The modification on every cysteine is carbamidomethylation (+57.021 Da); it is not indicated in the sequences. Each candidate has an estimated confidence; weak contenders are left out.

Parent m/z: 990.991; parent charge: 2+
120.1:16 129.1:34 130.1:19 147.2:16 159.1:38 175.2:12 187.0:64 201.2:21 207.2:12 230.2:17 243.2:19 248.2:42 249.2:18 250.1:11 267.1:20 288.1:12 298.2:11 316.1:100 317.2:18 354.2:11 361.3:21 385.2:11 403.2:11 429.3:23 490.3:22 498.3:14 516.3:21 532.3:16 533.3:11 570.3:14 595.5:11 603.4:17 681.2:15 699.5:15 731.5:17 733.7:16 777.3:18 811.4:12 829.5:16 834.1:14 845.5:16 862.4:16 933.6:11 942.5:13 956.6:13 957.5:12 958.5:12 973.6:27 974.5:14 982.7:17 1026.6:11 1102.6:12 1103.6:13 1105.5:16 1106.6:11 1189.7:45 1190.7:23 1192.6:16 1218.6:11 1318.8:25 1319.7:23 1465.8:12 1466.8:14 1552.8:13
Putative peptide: DAELSFESEQNKLEITK
ID confidence: near certain, 99%
Modified residues: none | Formula: C85H137N21O33 | Calculated mass: 1979.9688 Da | Bonds covered: 16 of 16 | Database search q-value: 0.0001 | Order taken from the database: none
Annotated peaks: 147.2 (y1) | 248.2 (y2) | 361.3 (y3) | 490.3 (y4) | 603.4 (y5) | 731.5 (y6) | 845.5 (y7) | 973.6 (y8) | 1102.6 (y9) | 1189.7 (y10) | 595.5 (y10(2+)) | 1318.8 (y11) | 1465.8 (y12) | 733.7 (y12(2+)) | 1552.8 (y13) | 933.6 (y16(2+)) | 187.0 (b2) | 316.1 (b3) | 429.3 (b4) | 516.3 (b5) | 129.1 (y1-H2O) | 230.2 (y2-H2O) | 956.6 (y8-NH3) | 298.2 (b3-H2O) | 498.3 (b5-H2O) | 159.1 (a2) | 288.1 (a3) | 120.1 (imm F) | 974.5 (y8+i) | 1190.7 (y10+i) | 1319.7 (y11+i)

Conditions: Sampled organism(s): Exaiptasia diaphana. Sample details: material: host tissue fraction (symbionts removed). Proteolytic enzyme: trypsin. Note that the data were acquired on Orbitrap Fusion Lumos with HCD fragmentation. Fragment m/z values are accurate only to about 0.5.